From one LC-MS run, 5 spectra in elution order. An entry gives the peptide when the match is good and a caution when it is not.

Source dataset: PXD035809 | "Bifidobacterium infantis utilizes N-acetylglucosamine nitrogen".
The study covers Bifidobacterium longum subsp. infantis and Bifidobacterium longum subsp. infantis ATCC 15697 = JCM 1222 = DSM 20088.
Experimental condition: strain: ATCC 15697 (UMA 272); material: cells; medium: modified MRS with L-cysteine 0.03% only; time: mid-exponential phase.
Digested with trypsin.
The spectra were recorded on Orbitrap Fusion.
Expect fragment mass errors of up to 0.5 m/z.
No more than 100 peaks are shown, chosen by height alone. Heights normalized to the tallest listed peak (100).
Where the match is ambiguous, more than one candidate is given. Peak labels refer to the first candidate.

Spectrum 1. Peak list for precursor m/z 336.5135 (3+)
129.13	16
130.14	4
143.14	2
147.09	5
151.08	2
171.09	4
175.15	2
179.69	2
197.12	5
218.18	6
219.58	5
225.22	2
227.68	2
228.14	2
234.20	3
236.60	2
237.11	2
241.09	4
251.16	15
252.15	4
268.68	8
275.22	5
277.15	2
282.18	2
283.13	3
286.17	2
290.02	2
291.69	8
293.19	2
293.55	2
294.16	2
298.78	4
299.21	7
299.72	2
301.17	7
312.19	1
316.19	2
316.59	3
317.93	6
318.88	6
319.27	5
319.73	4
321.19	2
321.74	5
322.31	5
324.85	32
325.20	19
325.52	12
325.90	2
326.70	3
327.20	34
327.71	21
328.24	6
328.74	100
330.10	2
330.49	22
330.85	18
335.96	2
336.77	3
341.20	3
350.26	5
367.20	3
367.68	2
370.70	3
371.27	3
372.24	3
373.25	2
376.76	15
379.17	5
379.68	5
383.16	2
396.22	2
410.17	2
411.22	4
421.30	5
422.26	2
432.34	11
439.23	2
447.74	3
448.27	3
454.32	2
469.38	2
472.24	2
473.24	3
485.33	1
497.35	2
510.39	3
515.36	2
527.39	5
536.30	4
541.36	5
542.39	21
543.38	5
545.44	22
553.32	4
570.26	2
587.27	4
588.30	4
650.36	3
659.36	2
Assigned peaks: -
Proposed sequence: unknown

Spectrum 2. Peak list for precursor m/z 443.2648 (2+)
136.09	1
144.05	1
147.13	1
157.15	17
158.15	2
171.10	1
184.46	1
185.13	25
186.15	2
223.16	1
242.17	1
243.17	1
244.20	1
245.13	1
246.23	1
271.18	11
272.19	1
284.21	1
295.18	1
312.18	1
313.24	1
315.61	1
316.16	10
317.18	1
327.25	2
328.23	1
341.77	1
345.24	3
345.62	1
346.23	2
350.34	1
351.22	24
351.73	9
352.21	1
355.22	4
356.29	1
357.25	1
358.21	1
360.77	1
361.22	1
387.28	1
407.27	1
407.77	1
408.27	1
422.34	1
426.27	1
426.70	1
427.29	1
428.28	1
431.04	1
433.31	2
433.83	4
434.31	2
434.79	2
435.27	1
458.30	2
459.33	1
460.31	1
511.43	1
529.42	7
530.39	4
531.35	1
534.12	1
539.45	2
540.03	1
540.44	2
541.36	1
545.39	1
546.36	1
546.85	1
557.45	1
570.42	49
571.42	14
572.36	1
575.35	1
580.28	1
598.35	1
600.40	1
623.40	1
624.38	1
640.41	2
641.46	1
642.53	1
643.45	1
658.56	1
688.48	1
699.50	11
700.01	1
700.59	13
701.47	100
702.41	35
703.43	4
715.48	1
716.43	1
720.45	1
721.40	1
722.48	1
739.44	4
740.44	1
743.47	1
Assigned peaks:
570.42 y5
701.47 y6
351.22 y6^2+
185.13 b2
316.16 b3
739.44 b7
157.15 a2
571.42 y5 M+1
702.41 y6 M+1
740.44 b7 M+1
Proposed sequence: AIMPNLVK
Conf.: 0.85
Modifications: none
Molecular formula: C40H72N10O10S
Protein match: L-lactate dehydrogenase 2 (ldh2, P0CW93)

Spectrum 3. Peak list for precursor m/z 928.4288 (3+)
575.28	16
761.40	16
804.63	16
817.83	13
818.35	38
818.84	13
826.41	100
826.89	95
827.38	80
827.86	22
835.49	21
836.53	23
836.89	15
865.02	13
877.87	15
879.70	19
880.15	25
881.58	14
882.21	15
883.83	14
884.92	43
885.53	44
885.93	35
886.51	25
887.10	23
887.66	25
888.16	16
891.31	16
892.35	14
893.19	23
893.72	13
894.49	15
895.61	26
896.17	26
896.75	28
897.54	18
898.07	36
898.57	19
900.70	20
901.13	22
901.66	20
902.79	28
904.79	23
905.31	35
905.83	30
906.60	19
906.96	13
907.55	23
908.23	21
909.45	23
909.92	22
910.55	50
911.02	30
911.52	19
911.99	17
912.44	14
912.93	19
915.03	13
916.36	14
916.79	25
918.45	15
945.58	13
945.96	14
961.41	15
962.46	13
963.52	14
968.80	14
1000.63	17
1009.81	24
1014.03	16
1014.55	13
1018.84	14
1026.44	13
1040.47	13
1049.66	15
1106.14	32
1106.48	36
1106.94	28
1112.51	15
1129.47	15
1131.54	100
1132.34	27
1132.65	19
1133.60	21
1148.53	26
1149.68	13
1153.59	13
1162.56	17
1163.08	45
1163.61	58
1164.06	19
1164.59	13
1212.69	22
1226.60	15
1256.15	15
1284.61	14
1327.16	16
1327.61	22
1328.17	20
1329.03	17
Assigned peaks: -
Proposed sequence: not identified

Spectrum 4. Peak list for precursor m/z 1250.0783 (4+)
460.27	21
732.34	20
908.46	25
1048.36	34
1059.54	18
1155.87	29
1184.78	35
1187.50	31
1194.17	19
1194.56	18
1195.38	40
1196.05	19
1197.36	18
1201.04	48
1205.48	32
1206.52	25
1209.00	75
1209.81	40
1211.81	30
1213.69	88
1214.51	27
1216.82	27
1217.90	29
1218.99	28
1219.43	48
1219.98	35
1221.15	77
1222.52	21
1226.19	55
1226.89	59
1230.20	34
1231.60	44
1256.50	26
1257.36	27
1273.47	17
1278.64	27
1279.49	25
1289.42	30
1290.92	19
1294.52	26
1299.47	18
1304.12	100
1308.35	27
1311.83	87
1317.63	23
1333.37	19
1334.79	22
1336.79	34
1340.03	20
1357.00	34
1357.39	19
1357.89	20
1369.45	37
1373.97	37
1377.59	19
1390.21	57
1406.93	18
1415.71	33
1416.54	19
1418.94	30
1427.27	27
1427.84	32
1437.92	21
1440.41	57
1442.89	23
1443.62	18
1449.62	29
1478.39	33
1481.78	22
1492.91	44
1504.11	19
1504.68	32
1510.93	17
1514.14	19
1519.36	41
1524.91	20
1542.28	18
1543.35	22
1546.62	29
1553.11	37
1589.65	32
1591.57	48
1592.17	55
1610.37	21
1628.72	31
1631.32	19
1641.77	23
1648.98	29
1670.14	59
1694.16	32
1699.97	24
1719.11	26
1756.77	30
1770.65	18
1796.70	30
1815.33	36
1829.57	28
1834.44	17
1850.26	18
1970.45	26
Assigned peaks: -
Proposed sequence: no confident match

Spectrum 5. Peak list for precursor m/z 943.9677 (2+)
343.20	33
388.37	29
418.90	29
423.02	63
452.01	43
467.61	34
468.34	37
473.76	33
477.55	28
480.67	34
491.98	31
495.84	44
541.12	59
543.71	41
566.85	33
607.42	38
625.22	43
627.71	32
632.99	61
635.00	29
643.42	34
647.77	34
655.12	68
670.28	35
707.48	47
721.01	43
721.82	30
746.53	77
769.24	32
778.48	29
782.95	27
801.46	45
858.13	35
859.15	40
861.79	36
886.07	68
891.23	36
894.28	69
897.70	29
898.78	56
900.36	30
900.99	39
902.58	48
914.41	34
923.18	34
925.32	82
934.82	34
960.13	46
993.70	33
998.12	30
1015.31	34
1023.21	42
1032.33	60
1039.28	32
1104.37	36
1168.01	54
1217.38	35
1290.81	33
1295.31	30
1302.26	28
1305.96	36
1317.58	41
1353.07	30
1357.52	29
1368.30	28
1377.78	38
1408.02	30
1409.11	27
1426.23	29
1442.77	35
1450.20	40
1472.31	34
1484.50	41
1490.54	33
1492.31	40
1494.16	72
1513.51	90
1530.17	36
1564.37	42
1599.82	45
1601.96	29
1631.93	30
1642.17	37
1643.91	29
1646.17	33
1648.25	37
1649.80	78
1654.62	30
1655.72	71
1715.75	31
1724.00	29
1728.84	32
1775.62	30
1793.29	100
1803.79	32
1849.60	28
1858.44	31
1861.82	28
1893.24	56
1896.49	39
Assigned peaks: -
Proposed sequence: not identified